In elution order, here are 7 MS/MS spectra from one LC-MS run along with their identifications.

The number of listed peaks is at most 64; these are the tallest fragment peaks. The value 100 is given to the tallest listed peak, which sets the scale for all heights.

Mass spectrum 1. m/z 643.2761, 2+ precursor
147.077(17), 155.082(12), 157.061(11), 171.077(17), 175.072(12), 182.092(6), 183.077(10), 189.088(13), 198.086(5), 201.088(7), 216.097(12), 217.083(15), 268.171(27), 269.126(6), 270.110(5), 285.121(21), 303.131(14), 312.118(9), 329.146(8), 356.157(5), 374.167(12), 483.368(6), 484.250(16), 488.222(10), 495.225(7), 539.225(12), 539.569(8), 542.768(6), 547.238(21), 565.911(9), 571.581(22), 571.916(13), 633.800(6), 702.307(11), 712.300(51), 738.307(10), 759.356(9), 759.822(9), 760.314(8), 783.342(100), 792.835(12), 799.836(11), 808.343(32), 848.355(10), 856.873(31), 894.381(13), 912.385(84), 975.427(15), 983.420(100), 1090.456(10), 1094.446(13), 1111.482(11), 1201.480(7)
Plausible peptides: {"SSQAEAC[+125.0477]SESR[+6.0201]": "90%"}
Organism: Homo sapiens
Peaks accounted for:
| m/z | ion |
|---|---|
| 147.077 | a2 |
| 157.061 | b2-18 |
| 175.072 | b2 |
| 183.077 | internal AE-18 |
| 189.088 | internal SE-28 |
| 198.086 | internal SQ-18 |
| 201.088 | internal AE |
| 216.097 | internal SQ |
| 217.083 | internal SE |
| 268.171 | y2 |
| 285.121 | b3-18 |
| 303.131 | b3 |
| 329.146 | internal QAE |
| 356.157 | b4-18 |
| 374.167 | b4 |
| 484.250 | y4 |
| 547.238 | y9-18^2 |
| 712.300 | y5 |
| 783.342 | y6 |
| 894.381 | y7-18 |
| 912.385 | y7 |
| 983.420 | y8 |
| 1094.446 | y9-17 |
| 1111.482 | y9 |

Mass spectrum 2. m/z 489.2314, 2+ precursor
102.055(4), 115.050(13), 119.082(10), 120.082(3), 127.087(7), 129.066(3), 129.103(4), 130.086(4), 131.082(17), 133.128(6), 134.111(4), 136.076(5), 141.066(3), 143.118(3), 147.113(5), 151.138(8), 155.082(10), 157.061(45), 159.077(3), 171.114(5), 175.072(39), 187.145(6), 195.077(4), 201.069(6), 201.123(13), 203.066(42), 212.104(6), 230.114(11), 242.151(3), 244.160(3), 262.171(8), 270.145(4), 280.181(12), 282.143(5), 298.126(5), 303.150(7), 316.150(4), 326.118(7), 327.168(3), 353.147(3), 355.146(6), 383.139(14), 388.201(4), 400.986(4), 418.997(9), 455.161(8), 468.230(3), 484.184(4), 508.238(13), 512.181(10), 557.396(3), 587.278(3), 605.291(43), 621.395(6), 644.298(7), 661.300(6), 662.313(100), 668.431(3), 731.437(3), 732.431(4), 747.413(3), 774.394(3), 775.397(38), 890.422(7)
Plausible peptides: {"SDLGPC[+125.0477]EK[+4.0251]": "90%"}
Organism: Homo sapiens
Peaks accounted for:
| m/z | ion |
|---|---|
| 102.055 | immonium E |
| 127.087 | internal GP-28 |
| 133.128 | y1-18 |
| 134.111 | y1-17 |
| 143.118 | internal LG-28 |
| 151.138 | y1 |
| 155.082 | internal GP |
| 171.114 | internal LG |
| 175.072 | a2 |
| 203.066 | b2 |
| 262.171 | y2-18 |
| 280.181 | y2 |
| 303.150 | y4^2 |
| 316.150 | b3 |
| 326.118 | internal PC[+125.0477] |
| 383.139 | internal GPC[+125.0477] |
| 388.201 | y6^2 |
| 455.161 | internal PC[+125.0477]E |
| 508.238 | y3 |
| 512.181 | internal GPC[+125.0477]E |
| 587.278 | y4-18 |
| 605.291 | y4 |
| 644.298 | y5-18 |
| 662.313 | y5 |
| 775.397 | y6 |
| 890.422 | y7 |

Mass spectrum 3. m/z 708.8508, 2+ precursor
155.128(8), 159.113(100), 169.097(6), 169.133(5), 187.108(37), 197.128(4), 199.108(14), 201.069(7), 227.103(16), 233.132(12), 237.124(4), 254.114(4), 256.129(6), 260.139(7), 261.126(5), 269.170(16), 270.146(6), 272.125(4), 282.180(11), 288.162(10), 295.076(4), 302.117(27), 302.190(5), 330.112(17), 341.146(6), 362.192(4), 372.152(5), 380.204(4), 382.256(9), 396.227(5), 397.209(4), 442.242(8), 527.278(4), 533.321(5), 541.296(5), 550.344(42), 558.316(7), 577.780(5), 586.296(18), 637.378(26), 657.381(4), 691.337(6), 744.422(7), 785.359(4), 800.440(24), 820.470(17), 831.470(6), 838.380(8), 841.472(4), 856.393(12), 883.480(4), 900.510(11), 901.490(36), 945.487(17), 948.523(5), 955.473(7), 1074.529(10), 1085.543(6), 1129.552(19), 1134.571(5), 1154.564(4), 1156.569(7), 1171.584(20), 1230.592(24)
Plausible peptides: {"SVTC[+125.0477]TYSPALNK[+8.0142]": "90%"}
Organism: Homo sapiens
Peaks accounted for:
| m/z | ion |
|---|---|
| 155.128 | y1 |
| 159.113 | a2 |
| 169.097 | b2-18 |
| 187.108 | b2 |
| 256.129 | internal SPA |
| 269.170 | y2 |
| 270.146 | b3-18 |
| 282.180 | internal PAL |
| 302.117 | internal TC[+125.0477]-28 |
| 330.112 | internal TC[+125.0477] |
| 382.256 | y3 |
| 396.227 | internal PALN |
| 442.242 | y8-18^2 |
| 533.321 | y5-17 |
| 550.344 | y5 |
| 637.378 | y6 |
| 800.440 | y7 |
| 883.480 | y8-18 |
| 901.490 | y8 |
| 1129.552 | y9 |
| 1230.592 | y10 |

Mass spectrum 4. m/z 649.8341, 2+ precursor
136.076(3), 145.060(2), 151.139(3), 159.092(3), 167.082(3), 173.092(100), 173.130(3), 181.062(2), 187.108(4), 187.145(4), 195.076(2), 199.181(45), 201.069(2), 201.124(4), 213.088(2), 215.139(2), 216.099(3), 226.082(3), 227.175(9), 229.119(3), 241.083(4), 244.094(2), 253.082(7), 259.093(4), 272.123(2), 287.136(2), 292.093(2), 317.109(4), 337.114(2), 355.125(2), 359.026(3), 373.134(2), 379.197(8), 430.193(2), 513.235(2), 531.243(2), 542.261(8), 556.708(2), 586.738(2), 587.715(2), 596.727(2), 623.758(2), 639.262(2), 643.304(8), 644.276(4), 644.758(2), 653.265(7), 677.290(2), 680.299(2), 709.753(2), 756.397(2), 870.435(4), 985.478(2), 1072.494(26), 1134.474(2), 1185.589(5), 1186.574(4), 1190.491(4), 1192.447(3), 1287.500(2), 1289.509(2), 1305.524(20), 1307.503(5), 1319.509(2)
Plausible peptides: {"IISDNLTYC[+125.0477]K[+4.0251]": "90%"}
Organism: Homo sapiens
Peaks accounted for:
| m/z | ion |
|---|---|
| 136.076 | immonium Y |
| 151.139 | y1 |
| 199.181 | a2 |
| 227.175 | b2 |
| 317.109 | internal SDN |
| 379.197 | y2 |
| 430.193 | internal ISDN |
| 542.261 | y3 |
| 643.304 | y4 |
| 756.397 | y5 |
| 870.435 | y6 |
| 985.478 | y7 |
| 1072.494 | y8 |
| 1185.589 | y9 |

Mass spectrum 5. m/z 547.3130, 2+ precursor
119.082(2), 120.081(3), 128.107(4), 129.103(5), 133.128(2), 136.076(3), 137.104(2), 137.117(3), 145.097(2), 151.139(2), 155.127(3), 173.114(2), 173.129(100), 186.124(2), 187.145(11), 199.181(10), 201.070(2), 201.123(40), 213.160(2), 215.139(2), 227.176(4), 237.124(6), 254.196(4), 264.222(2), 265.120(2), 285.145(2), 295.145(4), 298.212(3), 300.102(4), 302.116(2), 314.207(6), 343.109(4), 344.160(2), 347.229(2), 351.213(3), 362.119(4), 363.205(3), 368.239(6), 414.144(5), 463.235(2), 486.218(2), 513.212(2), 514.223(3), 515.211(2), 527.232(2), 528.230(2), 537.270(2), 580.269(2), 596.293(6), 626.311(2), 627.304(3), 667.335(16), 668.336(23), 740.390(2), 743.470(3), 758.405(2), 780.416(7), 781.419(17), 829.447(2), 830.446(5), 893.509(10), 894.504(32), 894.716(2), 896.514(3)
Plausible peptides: {"TVLIAC[+125.0477]NVK[+8.0142]": "90%"}
Organism: Homo sapiens
Peaks accounted for:
| m/z | ion |
|---|---|
| 137.117 | y1-18 |
| 155.127 | y1 |
| 173.129 | a2 |
| 199.181 | internal LI-28 |
| 201.123 | b2 |
| 213.160 | internal VL |
| 227.176 | internal LI |
| 254.196 | y2 |
| 298.212 | internal LIA |
| 300.102 | internal AC[+125.0477] |
| 314.207 | b3 |
| 343.109 | internal C[+125.0477]N |
| 351.213 | y3-17 |
| 368.239 | y3 |
| 414.144 | internal AC[+125.0477]N |
| 513.212 | internal AC[+125.0477]NV |
| 527.232 | internal IAC[+125.0477]N |
| 596.293 | y4 |
| 667.335 | y5 |
| 780.416 | y6 |
| 893.509 | y7 |

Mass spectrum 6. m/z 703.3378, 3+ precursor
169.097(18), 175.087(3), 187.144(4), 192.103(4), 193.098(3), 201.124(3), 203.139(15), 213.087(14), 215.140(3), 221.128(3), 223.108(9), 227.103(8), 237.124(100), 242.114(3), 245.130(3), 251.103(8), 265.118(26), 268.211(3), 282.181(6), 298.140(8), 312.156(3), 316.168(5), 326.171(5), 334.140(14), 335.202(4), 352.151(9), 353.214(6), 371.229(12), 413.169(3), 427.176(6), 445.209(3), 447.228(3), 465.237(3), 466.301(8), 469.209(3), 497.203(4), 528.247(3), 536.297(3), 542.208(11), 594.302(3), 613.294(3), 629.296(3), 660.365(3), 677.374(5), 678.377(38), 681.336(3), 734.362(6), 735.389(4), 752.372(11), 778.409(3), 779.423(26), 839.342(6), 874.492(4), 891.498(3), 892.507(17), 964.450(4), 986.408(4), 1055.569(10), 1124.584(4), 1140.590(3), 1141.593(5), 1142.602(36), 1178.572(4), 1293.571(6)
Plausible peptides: {"TDK[Label:2H(4)]SSASAPDVDDPEAFPALA": "90%"}
Modified residues: a SILAC label on K3
Theoretical neutral mass: 2106.9895 Da
Explained intensity: 11%
Organism: Homo sapiens
Stretches of unproven order: T1-A6, P9-D10, V11-D13, P14-F17, P18-A19, L20-A21
Peaks accounted for:
| m/z | ion |
|---|---|
| 203.139 | y2 |
| 371.229 | y4 |
| 594.302 | b6 |
| 681.336 | b7 |
| 734.362 | b8-18 |
| 752.372 | b8 |
| 964.450 | b10 |
| 1293.571 | b13 |

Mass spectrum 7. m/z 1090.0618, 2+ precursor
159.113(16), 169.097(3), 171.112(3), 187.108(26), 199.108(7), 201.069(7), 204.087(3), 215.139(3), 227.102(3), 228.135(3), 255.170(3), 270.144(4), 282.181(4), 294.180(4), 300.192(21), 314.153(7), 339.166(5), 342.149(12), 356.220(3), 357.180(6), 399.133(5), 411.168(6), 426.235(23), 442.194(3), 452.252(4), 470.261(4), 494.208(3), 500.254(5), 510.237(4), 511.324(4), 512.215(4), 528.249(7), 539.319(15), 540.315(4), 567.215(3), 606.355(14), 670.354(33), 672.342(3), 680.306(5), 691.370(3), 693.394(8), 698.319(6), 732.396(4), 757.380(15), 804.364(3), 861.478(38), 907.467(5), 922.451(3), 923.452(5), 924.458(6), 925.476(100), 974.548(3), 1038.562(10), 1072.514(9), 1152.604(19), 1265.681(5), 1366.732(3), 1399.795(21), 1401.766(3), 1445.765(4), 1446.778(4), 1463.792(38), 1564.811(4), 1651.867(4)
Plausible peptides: {"SVLC[+125.0477]STPTINIPASPFM[+15.9949]QK[+4.0251]": "90%"}
Organism: Homo sapiens
Peaks accounted for:
| m/z | ion |
|---|---|
| 159.113 | a2 |
| 169.097 | b2-18 |
| 171.112 | internal TP-28 |
| 187.108 | b2 |
| 199.108 | internal TP |
| 215.139 | internal TI |
| 228.135 | internal IN |
| 282.181 | b3-18 |
| 300.192 | b3 |
| 314.153 | internal LC[+125.0477]-28 |
| 342.149 | internal LC[+125.0477] |
| 426.235 | y3 |
| 500.254 | a4 |
| 510.237 | b4-18 |
| 528.249 | b4 |
| 539.319 | internal PTINI |
| 606.355 | y5-64 |
| 670.354 | y5 |
| 698.319 | b6-18 |
| 732.396 | y13^2 |
| 757.380 | y6 |
| 861.478 | y8-64 |
| 907.467 | y8-18 |
| 925.476 | y8 |
| 1038.562 | y9 |
| 1152.604 | y10 |
| 1265.681 | y11 |
| 1366.732 | y12 |
| 1399.795 | y13-64 |
| 1445.765 | y13-18 |
| 1446.778 | y13-18+i |
| 1463.792 | y13 |
| 1651.867 | y15 |

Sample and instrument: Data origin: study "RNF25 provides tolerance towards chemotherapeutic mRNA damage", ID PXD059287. The biological source of the sample is Homo sapiens. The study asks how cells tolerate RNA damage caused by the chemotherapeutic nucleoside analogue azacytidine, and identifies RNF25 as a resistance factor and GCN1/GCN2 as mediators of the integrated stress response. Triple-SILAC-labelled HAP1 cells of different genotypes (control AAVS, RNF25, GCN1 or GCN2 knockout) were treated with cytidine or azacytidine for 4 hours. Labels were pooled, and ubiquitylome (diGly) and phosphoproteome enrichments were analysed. For digestion, trypsin was used. Fragment spectra were generated by HCD and measured on Q Exactive Plus.